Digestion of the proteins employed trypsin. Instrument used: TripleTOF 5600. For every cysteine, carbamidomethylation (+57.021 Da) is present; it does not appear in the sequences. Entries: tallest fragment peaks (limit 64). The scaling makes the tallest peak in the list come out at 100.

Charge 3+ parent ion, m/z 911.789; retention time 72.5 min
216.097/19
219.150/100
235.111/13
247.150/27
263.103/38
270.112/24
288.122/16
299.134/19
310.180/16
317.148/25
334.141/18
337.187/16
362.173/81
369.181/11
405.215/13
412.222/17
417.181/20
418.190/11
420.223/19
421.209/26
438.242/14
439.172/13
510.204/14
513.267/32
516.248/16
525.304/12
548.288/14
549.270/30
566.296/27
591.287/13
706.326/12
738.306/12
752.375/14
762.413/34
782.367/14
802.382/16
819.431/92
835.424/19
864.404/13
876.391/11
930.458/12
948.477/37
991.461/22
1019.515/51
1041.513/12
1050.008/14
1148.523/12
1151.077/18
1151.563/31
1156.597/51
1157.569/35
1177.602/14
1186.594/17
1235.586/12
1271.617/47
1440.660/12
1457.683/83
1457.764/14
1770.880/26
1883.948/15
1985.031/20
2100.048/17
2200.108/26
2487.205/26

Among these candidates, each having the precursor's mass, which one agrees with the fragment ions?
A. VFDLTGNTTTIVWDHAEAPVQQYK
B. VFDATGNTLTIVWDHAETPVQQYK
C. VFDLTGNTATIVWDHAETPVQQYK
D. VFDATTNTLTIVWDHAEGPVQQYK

D fits best. Matched b and y fragment ions: 7 for A, 10 for B, 7 for C and 20 for D.

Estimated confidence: 99%
Peak assignments: 216.10 TN internal | 219.15 a2 | 263.10 FD internal | 299.13 TTN-H2O internal | 310.18 y2 | 317.15 TTN internal | 334.14 FDA internal | 362.17 b3 | 418.19 TTNT internal | 420.22 y3-H2O | 421.21 y3-NH3 | 438.24 y3 | 439.17 WDH internal | 516.25 b5-H2O | 549.27 y4-NH3 | 566.30 y4 | 762.41 y6 | 819.43 y7 | 835.42 y14++ | 930.46 y8-H2O | 948.48 y8 | 1019.52 y9 | 1041.51 y18-NH3++ | 1151.08 y20++ | 1156.60 y10 | 1177.60 b11 | 1186.59 y21++ | 1235.59 y22-NH3++ | 1271.62 y11 | 1440.66 y12-NH3 | 1457.68 y12 | 1770.88 y15 | 1883.95 y16 | 1985.03 y17 | 2200.11 y19 | 2487.21 y22